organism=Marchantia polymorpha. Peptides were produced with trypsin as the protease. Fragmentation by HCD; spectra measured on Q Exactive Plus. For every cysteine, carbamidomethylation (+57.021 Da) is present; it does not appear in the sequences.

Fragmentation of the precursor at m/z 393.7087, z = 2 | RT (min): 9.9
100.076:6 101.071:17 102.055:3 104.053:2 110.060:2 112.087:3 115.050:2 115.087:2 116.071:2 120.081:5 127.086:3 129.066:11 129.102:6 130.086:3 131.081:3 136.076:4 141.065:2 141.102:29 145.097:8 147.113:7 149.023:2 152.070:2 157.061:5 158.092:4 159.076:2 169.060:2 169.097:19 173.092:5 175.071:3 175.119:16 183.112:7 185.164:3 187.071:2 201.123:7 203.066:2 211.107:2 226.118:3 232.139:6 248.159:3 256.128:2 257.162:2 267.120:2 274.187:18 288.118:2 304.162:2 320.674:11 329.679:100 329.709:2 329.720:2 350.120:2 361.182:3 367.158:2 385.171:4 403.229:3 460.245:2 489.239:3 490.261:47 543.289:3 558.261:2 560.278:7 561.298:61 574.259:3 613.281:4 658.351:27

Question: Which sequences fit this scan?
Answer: GAPASEVR, probability 99%

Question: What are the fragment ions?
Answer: 101.071 -> a2+; 102.055 -> immonium E; 112.087 -> immonium R-NH3; 129.066 -> b2+; 131.081 -> int(AS-CO); 141.065 -> int(AS-H2O); 141.102 -> int(AP-CO); 158.092 -> y1-NH3+; 159.076 -> int(AS); 169.097 -> int(AP); 175.119 -> y1+; 226.118 -> b3+; 256.128 -> int(PAS); 257.162 -> y2-NH3+; 274.187 -> y2+; 288.118 -> int(ASE); 320.674 -> y6-H2O++; 329.679 -> y6++; 385.171 -> int(PASE); 403.229 -> y3+; 490.261 -> y4+; 543.289 -> y5-H2O+; 561.298 -> y5+; 658.351 -> y6+

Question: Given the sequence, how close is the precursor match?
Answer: The computed m/z is 393.7089; the error is therefore -0.4 ppm.

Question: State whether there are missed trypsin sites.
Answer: It has none.